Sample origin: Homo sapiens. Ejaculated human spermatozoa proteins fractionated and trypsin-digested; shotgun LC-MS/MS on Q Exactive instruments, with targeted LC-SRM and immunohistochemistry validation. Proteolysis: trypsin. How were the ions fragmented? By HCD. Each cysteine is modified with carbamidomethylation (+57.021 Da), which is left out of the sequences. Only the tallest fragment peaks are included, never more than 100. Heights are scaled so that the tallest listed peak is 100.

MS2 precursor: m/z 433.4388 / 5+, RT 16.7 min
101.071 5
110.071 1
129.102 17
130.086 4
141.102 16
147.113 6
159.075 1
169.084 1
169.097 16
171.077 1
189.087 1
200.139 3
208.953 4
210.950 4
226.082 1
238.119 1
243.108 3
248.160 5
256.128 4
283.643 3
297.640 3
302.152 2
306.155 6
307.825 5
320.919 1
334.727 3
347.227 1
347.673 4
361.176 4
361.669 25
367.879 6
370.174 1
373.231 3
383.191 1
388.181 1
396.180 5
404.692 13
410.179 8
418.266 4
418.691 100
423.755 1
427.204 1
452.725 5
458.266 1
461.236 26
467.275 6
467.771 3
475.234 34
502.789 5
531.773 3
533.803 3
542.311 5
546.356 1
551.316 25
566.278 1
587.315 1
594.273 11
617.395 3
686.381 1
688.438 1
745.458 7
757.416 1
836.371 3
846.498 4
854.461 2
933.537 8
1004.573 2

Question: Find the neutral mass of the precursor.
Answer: 2162.158 Da, i.e. (m/z − 1.00728) × 5.

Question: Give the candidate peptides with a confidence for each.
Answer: DGRGAHQNIIPASTGAAKAVTK (99%)

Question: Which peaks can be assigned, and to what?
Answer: 418.691 [b8(2+)] | 475.234 [b9(2+)] | 551.316 [y12(2+)] | 361.669 [b7(2+)] | 129.102 [y1-H2O] | 141.102 [int PA-CO] | 169.097 [int PA] | 594.273 [b6] | 410.179 [b8-NH3(2+)] | 933.537 [y10] | 745.458 [y8] | 367.879 [y12(3+)] | 467.275 [y10(2+)] | 147.113 [y1] | 248.160 [y2] | 502.789 [y11(2+)] | 101.071 [imm Q] | 542.311 [y12-H2O(2+)] | 256.128 [int PAS] | 130.086 [y1-NH3] | 418.266 [y4] | 846.498 [y9] | 531.773 [b10(2+)] | 373.231 [y8(2+)] | 200.139 [int AK] | 836.371 [b8] | 297.640 [b6(2+)] | 617.395 [y6] | 243.108 [int QN] | 1004.573 [y11] | 423.755 [y9(2+)] | 546.356 [y5] | 688.438 [y7] | 110.071 [imm H] | 189.087 [int ST] | 238.119 [int PAS-H2O] | 458.266 [y10-H2O(2+)] | 347.227 [y3] | 566.278 [a6] | 159.075 [int AS] | 171.077 [int ST-H2O]

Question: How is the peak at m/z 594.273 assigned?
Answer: Assignment for m/z 594.273: b6, i.e. the first 6 residues (DGRGAH), charge 1+.

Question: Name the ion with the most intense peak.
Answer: m/z 418.691 is assigned as b8(2+), that is, the first 8 residues (DGRGAHQN), charge 2+.

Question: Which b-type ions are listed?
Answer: b6, b7, b8, b9 and b10.

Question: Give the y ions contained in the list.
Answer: y1, y2, y3, y4, y5, y6, y7, y8, y9, y10, y11 and y12.